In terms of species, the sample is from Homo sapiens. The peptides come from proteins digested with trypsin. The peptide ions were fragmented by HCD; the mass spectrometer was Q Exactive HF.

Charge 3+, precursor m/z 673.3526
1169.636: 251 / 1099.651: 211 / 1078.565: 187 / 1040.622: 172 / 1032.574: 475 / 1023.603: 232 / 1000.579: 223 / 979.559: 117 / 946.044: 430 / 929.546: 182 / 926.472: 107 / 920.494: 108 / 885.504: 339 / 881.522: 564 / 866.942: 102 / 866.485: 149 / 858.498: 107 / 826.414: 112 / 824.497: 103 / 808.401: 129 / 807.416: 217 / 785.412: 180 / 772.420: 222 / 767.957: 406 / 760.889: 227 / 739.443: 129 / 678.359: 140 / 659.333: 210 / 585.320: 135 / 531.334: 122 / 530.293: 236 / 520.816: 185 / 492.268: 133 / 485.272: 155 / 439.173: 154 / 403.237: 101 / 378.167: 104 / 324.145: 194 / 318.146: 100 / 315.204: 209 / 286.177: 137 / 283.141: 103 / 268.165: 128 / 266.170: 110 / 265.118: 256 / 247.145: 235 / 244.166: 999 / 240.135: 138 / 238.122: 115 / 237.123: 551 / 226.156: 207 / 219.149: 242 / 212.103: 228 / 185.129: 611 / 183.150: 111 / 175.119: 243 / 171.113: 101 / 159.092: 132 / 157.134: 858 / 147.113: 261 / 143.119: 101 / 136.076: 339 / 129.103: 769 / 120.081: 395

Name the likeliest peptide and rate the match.
  LATYVDWHFLLESQAPK, very strong

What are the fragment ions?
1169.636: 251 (y10) / 1099.651: 211 (n/a) / 1078.565: 187 (n/a) / 1040.622: 172 (n/a) / 1032.574: 475 (y9) / 1023.603: 232 (n/a) / 1000.579: 223 (n/a) / 979.559: 117 (n/a) / 946.044: 430 (n/a) / 929.546: 182 (n/a) / 926.472: 107 (n/a) / 920.494: 108 (n/a) / 885.504: 339 (y8) / 881.522: 564 (n/a) / 866.942: 102 (y14++) / 866.485: 149 (n/a) / 858.498: 107 (n/a) / 826.414: 112 (n/a) / 824.497: 103 (n/a) / 808.401: 129 (n/a) / 807.416: 217 (n/a) / 785.412: 180 (y13++) / 772.420: 222 (y7) / 767.957: 406 (n/a) / 760.889: 227 (n/a) / 739.443: 129 (n/a) / 678.359: 140 (y11++) / 659.333: 210 (y6) / 585.320: 135 (y10++) / 531.334: 122 (n/a) / 530.293: 236 (y5) / 520.816: 185 (n/a) / 492.268: 133 (n/a) / 485.272: 155 (n/a) / 439.173: 154 (internal DWH) / 403.237: 101 (n/a) / 378.167: 104 (internal YVD) / 324.145: 194 (internal WH) / 318.146: 100 (n/a) / 315.204: 209 (y3) / 286.177: 137 (b3) / 283.141: 103 (n/a) / 268.165: 128 (b3-H2O) / 266.170: 110 (n/a) / 265.118: 256 (internal TY) / 247.145: 235 (n/a) / 244.166: 999 (y2) / 240.135: 138 (n/a) / 238.122: 115 (n/a) / 237.123: 551 (internal TY-CO) / 226.156: 207 (y2-H2O) / 219.149: 242 (n/a) / 212.103: 228 (n/a) / 185.129: 611 (b2) / 183.150: 111 (n/a) / 175.119: 243 (n/a) / 171.113: 101 (n/a) / 159.092: 132 (immonium W) / 157.134: 858 (a2) / 147.113: 261 (y1) / 143.119: 101 (n/a) / 136.076: 339 (immonium Y) / 129.103: 769 (y1-H2O) / 120.081: 395 (immonium F)

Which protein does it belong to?
Amine oxidase [copper-containing] 3 (AOC3, Q16853), residues 407 to 423.

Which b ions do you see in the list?
b2 and b3.